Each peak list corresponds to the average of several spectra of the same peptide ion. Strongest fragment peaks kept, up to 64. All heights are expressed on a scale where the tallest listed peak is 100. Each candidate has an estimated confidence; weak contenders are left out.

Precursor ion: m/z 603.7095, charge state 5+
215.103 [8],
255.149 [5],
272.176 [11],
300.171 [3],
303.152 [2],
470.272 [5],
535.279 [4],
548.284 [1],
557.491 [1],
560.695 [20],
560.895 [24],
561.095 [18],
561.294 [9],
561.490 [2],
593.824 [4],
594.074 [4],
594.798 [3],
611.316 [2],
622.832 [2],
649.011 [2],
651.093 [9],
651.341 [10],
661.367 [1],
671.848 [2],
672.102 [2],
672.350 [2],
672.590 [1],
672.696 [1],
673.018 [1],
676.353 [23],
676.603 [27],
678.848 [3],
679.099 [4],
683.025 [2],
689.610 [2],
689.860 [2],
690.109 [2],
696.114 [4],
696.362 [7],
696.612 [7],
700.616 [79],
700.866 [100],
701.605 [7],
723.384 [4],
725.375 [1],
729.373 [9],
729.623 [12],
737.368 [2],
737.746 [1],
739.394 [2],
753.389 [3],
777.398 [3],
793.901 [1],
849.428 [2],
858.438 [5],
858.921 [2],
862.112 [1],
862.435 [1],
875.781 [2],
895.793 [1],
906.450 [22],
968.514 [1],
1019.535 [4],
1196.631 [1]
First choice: VDPTN(+0.98)DRLSALVEIYRMMRPGEPPTR (very likely)
PTMs: deamidation on N5 | Calculated mass: 3013.5114 Da | Intensity explained: 16% | Protein: DNA-directed RNA polymerase subunit beta (rpoB, P0A8V2) | Position in protein: 353-378 | Organism: Escherichia coli | Order not shown by the fragments: V1-D2, P3-R7, L8-S9, V12-E13, I14-R19, P20-E22, P23-R26
Explained peaks:
470.272: y4
753.389: y7
535.279: y13^3
611.316: y15^3
649.011: y16^3
672.696: y17^3
739.394: y19^3
560.895: y24^5
215.103: b2
793.901: y13-NH3^2
561.095: y24^5 iso1
561.294: y24^5 iso2
561.490: y24^5 iso3

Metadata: This sample is of Escherichia coli origin. The experiment used HCD for fragmentation.